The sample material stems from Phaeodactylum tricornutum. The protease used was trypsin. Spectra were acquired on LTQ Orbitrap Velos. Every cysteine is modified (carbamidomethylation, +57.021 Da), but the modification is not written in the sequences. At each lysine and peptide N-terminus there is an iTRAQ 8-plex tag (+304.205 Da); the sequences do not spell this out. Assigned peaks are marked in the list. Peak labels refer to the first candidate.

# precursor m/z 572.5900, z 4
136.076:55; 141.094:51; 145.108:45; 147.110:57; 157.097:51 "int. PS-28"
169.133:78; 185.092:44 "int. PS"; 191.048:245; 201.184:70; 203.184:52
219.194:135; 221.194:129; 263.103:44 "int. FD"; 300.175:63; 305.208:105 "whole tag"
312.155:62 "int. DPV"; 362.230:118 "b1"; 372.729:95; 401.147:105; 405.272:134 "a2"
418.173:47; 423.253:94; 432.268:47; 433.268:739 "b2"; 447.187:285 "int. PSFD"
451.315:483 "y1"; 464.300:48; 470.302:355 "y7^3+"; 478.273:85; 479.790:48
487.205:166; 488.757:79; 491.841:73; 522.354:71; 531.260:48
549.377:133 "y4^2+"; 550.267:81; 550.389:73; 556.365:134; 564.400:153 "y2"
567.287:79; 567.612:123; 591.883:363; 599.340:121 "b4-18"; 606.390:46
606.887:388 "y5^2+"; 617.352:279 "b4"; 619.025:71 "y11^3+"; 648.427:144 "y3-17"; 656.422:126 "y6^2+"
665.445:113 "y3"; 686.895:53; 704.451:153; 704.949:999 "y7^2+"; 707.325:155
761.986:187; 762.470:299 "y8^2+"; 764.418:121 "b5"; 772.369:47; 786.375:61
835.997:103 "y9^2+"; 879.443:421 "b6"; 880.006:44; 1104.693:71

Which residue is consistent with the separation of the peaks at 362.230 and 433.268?
The peaks are 71.038 apart, matching alanine (A) with residue mass 71.037.

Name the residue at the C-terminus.
Lysine, K.

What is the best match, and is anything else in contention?
- GAPSFDPVDKTLK	almost certain, 99%

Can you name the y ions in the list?
y1, y2, y3, y4, y5, y6, y7, y8, y9 and y11.

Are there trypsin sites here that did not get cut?
Missed sites: 1, after K10.

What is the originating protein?
Uncharacterized protein (PTTT1_LOCUS27504, A0A8J9TP35), residues 35 to 47.

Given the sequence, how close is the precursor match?
The theoretical m/z is 572.5911, which gives an error of -1.9 ppm.